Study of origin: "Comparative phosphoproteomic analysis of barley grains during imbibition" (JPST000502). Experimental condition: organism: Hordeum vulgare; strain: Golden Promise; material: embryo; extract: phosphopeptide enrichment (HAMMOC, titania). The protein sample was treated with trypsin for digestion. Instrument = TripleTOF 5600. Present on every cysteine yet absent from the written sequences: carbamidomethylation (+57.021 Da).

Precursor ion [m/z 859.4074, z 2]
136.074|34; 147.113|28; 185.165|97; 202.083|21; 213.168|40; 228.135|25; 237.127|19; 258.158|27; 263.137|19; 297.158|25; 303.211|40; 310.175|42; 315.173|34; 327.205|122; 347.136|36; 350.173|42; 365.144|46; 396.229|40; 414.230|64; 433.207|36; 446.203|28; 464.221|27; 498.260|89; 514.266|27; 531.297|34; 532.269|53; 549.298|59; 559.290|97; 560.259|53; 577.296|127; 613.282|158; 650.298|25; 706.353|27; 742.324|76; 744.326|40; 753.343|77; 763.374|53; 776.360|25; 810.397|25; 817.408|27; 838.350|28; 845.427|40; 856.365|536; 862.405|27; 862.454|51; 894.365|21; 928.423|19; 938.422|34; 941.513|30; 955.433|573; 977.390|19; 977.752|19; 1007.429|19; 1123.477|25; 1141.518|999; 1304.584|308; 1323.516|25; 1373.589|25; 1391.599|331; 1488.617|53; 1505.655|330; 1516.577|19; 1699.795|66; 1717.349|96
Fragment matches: 147.113 (y1), 310.175 (y2), 498.260 (y4), 613.282 (y5), 742.324 (y6), 856.365 (y7), 955.433 (y8), 1141.518 (y9), 1304.584 (y10), 1391.599 (y11), 1505.655 (y12), 753.343 (y12^2), 327.205 (b3), 414.230 (b4), 577.296 (b5), 763.374 (b6), 862.454 (b7), 838.350 (y7-H2O), 938.422 (y8-NH3), 1373.589 (y11-H2O), 1488.617 (y12-NH3), 744.326 (y12-H2O^2), 396.229 (b4-H2O), 559.290 (b5-H2O), 845.427 (b7-NH3), 185.165 (a2), 549.298 (a5), 202.083 (internal NS), 228.135 (internal LN), 347.136 (internal NSY-H2O), 365.144 (internal NSY), 136.074 (Y immonium)
Candidate: VLNSYWVNEDSTYK (prob. 99%)
Modifications: none | Elemental formula: C78H112N18O26 | Monoisotopic mass: 1716.7995 Da | Precursor error: +0.4 ppm | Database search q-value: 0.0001